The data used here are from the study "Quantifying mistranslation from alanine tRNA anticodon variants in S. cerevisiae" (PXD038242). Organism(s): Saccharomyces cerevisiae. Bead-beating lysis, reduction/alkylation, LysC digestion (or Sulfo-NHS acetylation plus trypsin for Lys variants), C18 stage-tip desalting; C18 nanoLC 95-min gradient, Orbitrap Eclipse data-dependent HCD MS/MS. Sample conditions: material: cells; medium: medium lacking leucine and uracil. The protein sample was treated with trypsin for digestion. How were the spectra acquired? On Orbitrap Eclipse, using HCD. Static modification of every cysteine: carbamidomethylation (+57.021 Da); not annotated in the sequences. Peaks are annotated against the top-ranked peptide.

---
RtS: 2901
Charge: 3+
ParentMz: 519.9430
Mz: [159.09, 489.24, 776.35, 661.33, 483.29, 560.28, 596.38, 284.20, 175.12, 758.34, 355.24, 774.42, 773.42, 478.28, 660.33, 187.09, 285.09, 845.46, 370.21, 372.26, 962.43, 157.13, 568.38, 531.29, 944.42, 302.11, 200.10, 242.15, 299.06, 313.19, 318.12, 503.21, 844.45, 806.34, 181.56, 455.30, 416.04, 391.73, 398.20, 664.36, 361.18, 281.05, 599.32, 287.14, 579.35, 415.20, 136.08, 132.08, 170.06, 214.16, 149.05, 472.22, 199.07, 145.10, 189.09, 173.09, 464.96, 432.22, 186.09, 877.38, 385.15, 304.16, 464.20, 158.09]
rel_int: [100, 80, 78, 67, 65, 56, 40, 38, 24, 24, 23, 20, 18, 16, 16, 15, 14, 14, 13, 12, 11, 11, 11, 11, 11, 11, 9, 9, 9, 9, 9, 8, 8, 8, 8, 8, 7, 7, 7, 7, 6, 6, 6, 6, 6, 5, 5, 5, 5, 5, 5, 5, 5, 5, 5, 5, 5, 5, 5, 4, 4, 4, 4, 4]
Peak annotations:
175.12 → y1 +R
304.16 → y2 +E
432.22 → y3 +Q
489.24 → y4 +G
560.28 → y5 +A
661.33 → y6 +T
776.35 → y7 +D
962.43 → y8 +W
284.20 → b2 +IK(+42.01)
355.24 → b3 +A
483.29 → b4 +Q
242.15 → b4++
596.38 → b5 +I
391.73 → b6++ +W
158.09 → y1-NH3
287.14 → y2-NH3
415.20 → y3-NH3
472.22 → y4-NH3
758.34 → y7-H2O
944.42 → y8-H2O
579.35 → b5-NH3
455.30 → a4
568.38 → a5
145.10 → TA-CO internal
173.09 → TA internal
186.09 → GQ internal
200.10 → AQ internal
302.11 → WD internal
313.19 → AQI internal
370.21 → K(+42.01)AQ internal
159.09 → imm(W)
Sequence: IK(+42.01)AQIWDTAGQER (confidence 80%) or (+42.01)-IKAQIWDTAGQER (confidence 15%)
Precursor neutral mass: 1556.807 Da